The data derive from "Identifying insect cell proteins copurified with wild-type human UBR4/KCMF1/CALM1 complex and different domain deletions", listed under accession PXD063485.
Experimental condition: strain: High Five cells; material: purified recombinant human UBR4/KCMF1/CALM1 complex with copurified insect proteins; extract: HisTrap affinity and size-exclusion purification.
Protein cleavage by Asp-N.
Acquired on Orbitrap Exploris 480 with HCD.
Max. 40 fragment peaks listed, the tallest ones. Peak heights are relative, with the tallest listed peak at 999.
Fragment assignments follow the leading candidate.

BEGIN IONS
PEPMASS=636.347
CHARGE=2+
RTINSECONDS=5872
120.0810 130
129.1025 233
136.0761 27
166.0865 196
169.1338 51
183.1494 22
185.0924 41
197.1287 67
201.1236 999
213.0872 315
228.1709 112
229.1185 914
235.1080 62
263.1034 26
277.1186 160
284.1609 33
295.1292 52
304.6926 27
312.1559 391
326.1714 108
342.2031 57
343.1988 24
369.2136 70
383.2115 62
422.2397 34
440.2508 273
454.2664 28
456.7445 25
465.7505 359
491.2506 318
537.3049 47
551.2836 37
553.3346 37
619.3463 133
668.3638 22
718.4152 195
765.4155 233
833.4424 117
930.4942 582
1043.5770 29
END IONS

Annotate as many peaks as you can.
y1 at 166.0865, y2 at 295.1292, y4 at 491.2506, y5 at 619.3463, y6 at 718.4152, y7 at 833.4424, y8 at 930.4942, y8^2+ at 465.7505, y9 at 1043.5770, b2 at 229.1185, b3 at 342.2031, y2-H2O at 277.1186, y8-H2O^2+ at 456.7445, a2 at 201.1236, int(PV-CO) at 169.1338, int(PD-CO) at 185.0924, int(PV) at 197.1287, int(PD) at 213.0872, int(VK) at 228.1709, int(PDV) at 312.1559, int(IPD) at 326.1714, int(DVK) at 343.1988, int(PDVK) at 440.2508, int(KPVE) at 454.2664, int(PDVKP) at 537.3049, imm(F) at 120.0810

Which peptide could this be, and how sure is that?
1. DIIPDVKPVEF | confident

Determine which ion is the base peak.
Peak at m/z 201.1236, assigned a2: the first 2 residues (DI), charge 1+, minus CO.

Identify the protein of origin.
Venom dipeptidyl peptidase 4 (LOC113501552, A0A7E5WD01), residues 522 to 532.

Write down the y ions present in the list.
y1, y2, y4, y5, y6, y7, y8 and y9.

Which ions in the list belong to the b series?
b2 and b3.